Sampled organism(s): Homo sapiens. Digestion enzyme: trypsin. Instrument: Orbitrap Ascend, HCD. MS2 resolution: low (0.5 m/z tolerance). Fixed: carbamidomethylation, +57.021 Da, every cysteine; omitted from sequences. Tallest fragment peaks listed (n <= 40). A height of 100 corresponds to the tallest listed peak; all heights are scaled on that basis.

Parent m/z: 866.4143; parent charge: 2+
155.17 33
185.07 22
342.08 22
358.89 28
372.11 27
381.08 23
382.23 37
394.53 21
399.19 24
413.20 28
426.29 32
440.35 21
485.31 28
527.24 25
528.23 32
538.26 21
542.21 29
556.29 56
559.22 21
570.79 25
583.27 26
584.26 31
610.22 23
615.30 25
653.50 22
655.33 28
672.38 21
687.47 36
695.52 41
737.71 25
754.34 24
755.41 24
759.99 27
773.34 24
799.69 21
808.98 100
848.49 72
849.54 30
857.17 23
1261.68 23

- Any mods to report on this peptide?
  Yes, this peptide carries a heavy SILAC label on K7 and a heavy SILAC label on K15.

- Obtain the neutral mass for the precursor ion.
  The value is 1730.814 Da, the product of (m/z − 1.00728) and 2.

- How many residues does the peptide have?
  15 residues.

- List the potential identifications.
  DPEEIEK(+8)EEQAAAEK(+8) [0.99]

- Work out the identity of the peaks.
  155.17 -> y1; 185.07 -> a2; 342.08 -> b3; 426.29 -> y4; 556.29 -> a5; 584.26 -> b5; 695.52 -> b6-H2O or y12++; 754.34 -> y7; 808.98 -> y14++; 1261.68 -> y11

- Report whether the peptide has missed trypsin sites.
  No, none.